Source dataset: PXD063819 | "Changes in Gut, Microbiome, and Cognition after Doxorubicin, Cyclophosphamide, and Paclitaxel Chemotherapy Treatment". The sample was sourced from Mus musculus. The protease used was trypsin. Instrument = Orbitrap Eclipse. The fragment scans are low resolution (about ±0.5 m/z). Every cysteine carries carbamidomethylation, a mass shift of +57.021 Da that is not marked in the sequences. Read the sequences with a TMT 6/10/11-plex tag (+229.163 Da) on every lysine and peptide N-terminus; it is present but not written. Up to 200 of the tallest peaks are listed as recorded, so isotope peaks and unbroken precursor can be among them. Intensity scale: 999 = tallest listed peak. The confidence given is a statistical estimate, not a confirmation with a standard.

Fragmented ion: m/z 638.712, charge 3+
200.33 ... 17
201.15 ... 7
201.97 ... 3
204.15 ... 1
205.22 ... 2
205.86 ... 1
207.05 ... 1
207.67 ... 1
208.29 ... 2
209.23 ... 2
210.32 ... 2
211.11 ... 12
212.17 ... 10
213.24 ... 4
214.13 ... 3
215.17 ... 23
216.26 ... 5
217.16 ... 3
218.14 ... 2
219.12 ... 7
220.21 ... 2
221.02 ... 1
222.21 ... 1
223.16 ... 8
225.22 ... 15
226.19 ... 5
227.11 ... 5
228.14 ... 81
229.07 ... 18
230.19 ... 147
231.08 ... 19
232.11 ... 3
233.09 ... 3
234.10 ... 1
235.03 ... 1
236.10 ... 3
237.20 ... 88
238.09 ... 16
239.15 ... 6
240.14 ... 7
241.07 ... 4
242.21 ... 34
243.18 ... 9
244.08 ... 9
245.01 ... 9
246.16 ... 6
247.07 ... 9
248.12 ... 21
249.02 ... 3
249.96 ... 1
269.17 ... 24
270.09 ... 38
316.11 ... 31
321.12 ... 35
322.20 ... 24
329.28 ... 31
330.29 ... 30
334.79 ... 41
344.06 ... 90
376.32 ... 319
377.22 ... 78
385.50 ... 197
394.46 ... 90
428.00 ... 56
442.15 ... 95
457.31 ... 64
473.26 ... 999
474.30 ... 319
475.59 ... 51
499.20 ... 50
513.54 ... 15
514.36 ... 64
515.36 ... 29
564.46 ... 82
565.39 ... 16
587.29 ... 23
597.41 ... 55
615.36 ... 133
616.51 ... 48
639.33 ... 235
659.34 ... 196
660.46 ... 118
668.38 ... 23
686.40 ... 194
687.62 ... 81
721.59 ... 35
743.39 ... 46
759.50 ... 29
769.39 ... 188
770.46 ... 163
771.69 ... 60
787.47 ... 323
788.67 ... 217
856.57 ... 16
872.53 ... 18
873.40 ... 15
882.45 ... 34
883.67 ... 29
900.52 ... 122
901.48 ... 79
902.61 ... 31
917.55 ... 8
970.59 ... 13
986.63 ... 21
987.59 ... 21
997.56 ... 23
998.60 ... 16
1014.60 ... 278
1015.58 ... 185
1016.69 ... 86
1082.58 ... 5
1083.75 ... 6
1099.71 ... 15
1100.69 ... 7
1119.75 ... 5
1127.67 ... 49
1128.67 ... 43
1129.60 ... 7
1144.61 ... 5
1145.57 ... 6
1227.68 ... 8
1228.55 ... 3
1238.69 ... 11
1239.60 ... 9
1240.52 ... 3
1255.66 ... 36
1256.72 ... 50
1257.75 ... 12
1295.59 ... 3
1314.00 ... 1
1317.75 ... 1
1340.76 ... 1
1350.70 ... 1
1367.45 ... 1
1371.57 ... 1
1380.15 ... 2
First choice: NLGTATLNIQWPK
How sure: 0.99
PTMs: only the fixed ones; Formula: C82[13C]8H146N20[15N]2O23; Monoisotopic mass: 1913.1140 Da; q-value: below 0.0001; Observed mass: 1913.114 Da; Order not shown by the fragments: N1-L2, T6-Q10
Ions assigned:
- 376.32: y1
- 473.26: y2
- 237.20: y2^2
- 659.34: y3
- 457.31: b2
- 514.36: b3
- 615.36: b4
- 686.40: b5
- 1255.66: b10
- 721.59: b11^2
- 597.41: b4-18
- 668.38: b5-18
- 394.46: b6^2 or y4^2
- 564.46: y7^2 or b9^2
- 769.39: b6-18 or y4-18
- 787.47: y4 or b6
- 900.52: y5 or b7
- 1014.60: y6 or b8
- 377.22: y1 iso1
- 474.30: y2 iso1
- 515.36: b3 iso1
- 616.51: b4 iso1